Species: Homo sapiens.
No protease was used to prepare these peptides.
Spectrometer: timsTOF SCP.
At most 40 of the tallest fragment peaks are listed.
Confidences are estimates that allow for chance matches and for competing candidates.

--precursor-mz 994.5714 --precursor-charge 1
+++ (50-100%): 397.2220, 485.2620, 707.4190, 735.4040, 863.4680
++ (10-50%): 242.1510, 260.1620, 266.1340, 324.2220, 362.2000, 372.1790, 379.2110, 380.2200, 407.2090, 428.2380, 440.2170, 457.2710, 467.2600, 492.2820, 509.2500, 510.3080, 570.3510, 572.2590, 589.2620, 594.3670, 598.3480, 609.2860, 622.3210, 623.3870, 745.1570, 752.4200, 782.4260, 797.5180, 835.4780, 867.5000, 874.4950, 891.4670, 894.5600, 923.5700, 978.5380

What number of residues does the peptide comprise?
Its length is 8 residues.

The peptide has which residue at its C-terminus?
L/I (leucine or isoleucine).

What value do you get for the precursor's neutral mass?
M = (m/z − 1.00728) × 1 = 993.564 Da.

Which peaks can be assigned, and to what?
y2 +QI	260.1620
y3 +H	397.2220
y4 +I	510.3080
y5 +I	623.3870
b3 +LEE	372.1790
b4 +I	485.2620
b5 +I	598.3480
b6 +H	735.4040
b7 +Q	863.4680
y2-H2O	242.1510
y3-H2O	379.2110
a4	457.2710
a5	570.3510
a6	707.4190
a7	835.4780
y3-H2O isotope	380.2200

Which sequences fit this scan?
LEEIIHQI (high)

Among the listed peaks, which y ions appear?
y2, y3, y4 and y5.

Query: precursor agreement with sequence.
Since the calculated m/z is 994.5568, the error works out to +14.7 ppm.